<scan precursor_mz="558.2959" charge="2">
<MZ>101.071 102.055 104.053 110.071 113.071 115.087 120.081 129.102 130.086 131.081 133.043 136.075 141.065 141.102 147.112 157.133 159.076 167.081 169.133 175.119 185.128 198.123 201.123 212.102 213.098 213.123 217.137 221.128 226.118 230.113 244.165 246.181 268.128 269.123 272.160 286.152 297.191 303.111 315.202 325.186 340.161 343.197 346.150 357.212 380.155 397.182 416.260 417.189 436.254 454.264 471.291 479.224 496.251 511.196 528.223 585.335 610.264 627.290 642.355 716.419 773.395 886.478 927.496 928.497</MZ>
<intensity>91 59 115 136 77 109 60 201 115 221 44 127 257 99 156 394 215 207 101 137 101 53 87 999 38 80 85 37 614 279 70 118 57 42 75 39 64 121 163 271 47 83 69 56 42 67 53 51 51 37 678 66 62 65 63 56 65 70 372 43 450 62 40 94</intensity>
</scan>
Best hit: ASAIMGNPQVK
Estimated probability: 99%
Other possibilities: none
Formula: C47H82N14O15S
Precursor error: -2.9 ppm
Bond coverage: 8 of 10
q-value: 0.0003
From protein: Hemoglobin subunit beta-2 (P11517)
Residues: 52-62
Organism: Rattus norvegicus
Neutral mass: 1114.577 Da
Termini: one end was not made by the enzyme
Order not shown by the fragments: A1-S2, P8-Q9
Ion assignments: {"101.071": "immonium Q", "104.053": "immonium M", "129.102": "y1-H2O", "130.086": "y1-NH3", "131.081": "a2", "141.065": "b2-H2O", "147.112": "y1", "157.133": "internal-AI-CO", "159.076": "b2", "185.128": "internal-AI", "198.123": "internal-PQ-CO", "212.102": "b3-H2O", "226.118": "internal-PQ", "230.113": "b3", "246.181": "y2", "269.123": "internal-GNP", "272.160": "internal-SAI", "303.111": "internal-MGN", "315.202": "a4", "325.186": "b4-H2O", "340.161": "internal-NPQ", "343.197": "b4", "357.212": "y3-NH3", "397.182": "internal-GNPQ", "454.264": "y4-NH3", "471.291": "y4", "585.335": "y5", "627.290": "b7-H2O", "642.355": "y6", "773.395": "y7", "886.478": "y8"}

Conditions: The sample comes from Rattus norvegicus. Recorded for this sample: method: nanoLC-MS/MS, data-dependent acquisition, label-free. Enzyme: trypsin.